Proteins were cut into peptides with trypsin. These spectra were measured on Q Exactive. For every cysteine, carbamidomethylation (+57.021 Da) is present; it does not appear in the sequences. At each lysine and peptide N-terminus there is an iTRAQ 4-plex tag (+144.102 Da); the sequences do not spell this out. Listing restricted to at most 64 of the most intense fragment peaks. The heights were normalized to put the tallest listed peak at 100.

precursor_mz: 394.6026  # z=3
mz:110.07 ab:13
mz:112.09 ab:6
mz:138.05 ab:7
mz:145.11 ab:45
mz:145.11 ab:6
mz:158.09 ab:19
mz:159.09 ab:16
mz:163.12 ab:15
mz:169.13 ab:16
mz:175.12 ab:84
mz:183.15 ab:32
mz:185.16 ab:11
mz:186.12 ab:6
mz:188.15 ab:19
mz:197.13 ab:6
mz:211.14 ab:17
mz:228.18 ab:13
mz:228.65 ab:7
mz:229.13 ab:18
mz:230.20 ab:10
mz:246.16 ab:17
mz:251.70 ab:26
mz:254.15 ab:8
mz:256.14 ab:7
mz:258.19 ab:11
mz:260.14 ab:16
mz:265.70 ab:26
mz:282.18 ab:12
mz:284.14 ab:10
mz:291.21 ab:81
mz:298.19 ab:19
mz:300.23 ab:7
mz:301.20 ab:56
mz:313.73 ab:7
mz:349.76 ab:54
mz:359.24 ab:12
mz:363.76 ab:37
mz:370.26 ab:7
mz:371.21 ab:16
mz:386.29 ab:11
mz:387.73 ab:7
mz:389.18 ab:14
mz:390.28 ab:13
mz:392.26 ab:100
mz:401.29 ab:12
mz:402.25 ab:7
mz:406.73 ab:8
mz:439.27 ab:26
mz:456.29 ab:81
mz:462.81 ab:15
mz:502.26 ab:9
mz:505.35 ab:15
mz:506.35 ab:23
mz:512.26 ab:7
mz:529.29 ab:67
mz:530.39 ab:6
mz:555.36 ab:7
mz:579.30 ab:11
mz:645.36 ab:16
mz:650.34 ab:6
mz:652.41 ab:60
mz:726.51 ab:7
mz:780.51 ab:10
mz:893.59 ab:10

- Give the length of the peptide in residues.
  Residue count: 8.

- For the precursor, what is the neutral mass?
  1180.786 Da = 3 × (m/z − 1.00728).

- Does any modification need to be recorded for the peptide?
  Modifications to report: none.

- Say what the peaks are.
  112.09 Imm-R-NH3
145.11 intact tag
158.09 y1-NH3
175.12 y1
228.65 y4^2+
229.13 y2-NH3
230.20 a1
246.16 y2
258.19 b1
265.70 b2^2+
282.18 int. PIA
359.24 y3
363.76 b4^2+
439.27 y4-NH3
456.29 y4
462.81 y7^2+
530.39 b2
555.36 y5
652.41 y6
726.51 b4

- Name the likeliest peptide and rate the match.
  LKPVPIAR
Reliability: 99%
Competing matches: n/a

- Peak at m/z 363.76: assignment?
  The peak at m/z 363.76 is b4^2+: the first 4 residues (LKPV), charge 2+.

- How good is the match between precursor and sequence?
  Theoretical m/z = 394.6039, thus error = -3.4 ppm.